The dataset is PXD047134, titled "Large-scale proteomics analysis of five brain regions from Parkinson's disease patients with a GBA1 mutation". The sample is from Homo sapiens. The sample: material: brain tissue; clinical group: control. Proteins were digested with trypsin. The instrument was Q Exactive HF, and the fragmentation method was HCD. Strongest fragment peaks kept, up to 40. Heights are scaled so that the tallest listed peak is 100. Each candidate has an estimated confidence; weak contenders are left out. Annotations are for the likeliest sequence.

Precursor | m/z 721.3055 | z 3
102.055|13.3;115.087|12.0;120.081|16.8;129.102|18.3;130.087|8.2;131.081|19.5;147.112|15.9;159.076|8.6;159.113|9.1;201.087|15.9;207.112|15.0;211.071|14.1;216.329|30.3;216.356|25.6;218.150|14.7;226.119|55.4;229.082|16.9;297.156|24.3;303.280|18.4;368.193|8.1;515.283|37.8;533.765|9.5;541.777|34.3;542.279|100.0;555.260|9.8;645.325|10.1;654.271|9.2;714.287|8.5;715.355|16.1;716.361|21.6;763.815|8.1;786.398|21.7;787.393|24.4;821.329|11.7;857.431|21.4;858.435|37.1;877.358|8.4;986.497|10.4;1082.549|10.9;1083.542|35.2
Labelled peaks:
y4+: 555.260
y12++: 714.287
y13++: 763.815
y14++: 821.329
b2+: 159.076
a2+: 131.081
imm. F: 120.081
Best match: SASFQDVDTANSSC(+57.02)HHQDR (strong)
PTMs: carbamidomethylation on C14 | Elemental formula: C85H128N30O35S | Bonds covered: 5 of 18 | From protein: Sorbin and SH3 domain-containing protein 2 (SORBS2, O94875) | Observed mass: 2160.895 Da | Residues the ladder does not order: S1-A2, S3-Q5, D8-H15, H16-R19